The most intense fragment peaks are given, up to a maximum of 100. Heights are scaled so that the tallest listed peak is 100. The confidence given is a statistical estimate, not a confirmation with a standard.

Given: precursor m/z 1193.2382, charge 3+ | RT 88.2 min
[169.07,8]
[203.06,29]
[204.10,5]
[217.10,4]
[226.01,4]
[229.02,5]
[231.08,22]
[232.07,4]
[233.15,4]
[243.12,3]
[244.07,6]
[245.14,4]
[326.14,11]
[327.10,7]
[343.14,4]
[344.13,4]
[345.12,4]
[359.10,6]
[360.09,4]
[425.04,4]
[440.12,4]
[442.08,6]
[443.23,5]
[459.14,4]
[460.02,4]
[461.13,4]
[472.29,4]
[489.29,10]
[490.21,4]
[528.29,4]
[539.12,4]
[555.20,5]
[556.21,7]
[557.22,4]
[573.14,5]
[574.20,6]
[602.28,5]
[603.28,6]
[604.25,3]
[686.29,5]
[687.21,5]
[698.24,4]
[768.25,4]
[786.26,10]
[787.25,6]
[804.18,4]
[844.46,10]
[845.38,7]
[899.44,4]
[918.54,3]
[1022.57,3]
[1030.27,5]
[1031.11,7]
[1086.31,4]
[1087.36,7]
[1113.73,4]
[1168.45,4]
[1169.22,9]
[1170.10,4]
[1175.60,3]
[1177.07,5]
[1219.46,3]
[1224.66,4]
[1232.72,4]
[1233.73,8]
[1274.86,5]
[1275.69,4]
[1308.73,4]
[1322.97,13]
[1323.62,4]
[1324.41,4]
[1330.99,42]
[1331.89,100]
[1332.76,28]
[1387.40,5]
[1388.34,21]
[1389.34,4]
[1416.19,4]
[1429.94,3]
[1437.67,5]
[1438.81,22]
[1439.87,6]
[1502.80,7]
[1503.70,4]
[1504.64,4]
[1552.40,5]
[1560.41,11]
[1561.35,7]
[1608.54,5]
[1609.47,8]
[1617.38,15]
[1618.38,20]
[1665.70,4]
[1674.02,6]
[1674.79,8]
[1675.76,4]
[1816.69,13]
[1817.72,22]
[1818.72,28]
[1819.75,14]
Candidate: VMIDNETLPVEYLGGKPLCMNQYYQILSSCR
Probability correct: 90%
PTMs: none | Calculated mass: 3576.7125 Da | Intensity explained: 41% | Cleavages seen: 10 of 30 | From protein: Carnitine O-acetyltransferase (CRAT, P43155) | Residues: 151-181 | Residues the ladder does not order: V1-M2, I3-D4, P9-V10, Y12-L13, G14-K16, P17-R31
Annotation: [(1331.89, "y23^2"), (203.06, "a2"), (1818.72, "y15"), (1438.81, "y25^2"), (231.08, "b2"), (1388.34, "y24^2"), (1819.75, "y15 iso1"), (1322.97, "y23-H2O^2 or y23-NH3^2"), (1560.41, "y27^2"), (326.14, "b3-H2O"), (786.26, "b7-NH3"), (1169.22, "y20^2"), (1674.79, "y29^2"), (1233.73, "y21^2"), (1031.11, "y18^2"), (556.21, "b5-NH3"), (787.25, "b7-NH3 iso1"), (573.14, "b5"), (555.20, "b5-H2O"), (459.14, "b4"), (899.44, "b8-NH3")]

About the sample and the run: The sample is from Homo sapiens. Sample details: material: skeletal muscle biopsy; clinical group: healthy (no neuromuscular disorder); extract: whole tissue protein lysate, tryptic digest. Protease for the digest: trypsin. Fragmentation was carried out by HCD, with Orbitrap Fusion Lumos as the instrument. The fragment scans are low resolution (about ±0.5 m/z).